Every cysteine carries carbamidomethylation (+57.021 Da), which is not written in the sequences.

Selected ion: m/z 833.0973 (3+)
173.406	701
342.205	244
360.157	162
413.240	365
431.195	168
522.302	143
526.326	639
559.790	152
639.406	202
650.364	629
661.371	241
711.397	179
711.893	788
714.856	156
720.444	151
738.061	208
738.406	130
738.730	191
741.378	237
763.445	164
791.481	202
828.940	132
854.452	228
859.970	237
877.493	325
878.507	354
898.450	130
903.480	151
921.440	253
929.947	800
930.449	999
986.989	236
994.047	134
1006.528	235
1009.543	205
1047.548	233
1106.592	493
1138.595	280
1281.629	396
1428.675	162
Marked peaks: [(522.302, "y4"), (650.364, "y6"), (763.445, "y7"), (877.493, "y8"), (1006.528, "y9"), (1281.629, "y12"), (1428.675, "y13"), (714.856, "y13++"), (929.947, "y17++"), (342.205, "b3"), (526.326, "b5"), (639.406, "b6"), (741.378, "y14-H2O++"), (921.440, "y17-NH3++"), (360.157, "internal PDF"), (413.240, "internal DLLA"), (431.195, "internal PDFA"), (930.449, "y17++ isotope")]
Best candidate: LDLLAIPDFAFGAM(ox)ENLGAVTFR
Probability correct: 0.90
Mods: oxidation on M14; Theoretical neutral mass: 2496.2723 Da; Precursor error: -0.9 ppm; Backbone bonds with an ion: 10 of 22; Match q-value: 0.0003; Protein's organism: Ferrimicrobium acidiphilum; Order not shown by the fragments: L1-L3, L4-A5, P7-A10, G12-M14, G18-A19, V20-R23

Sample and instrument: Sampled organism(s): Ferrimicrobium acidiphilum DSM 19497. Conditions of this sample: strain: DSM 19497; material: cells. The protease used was trypsin. The spectra come from Orbitrap Fusion, and fragmentation was by HCD.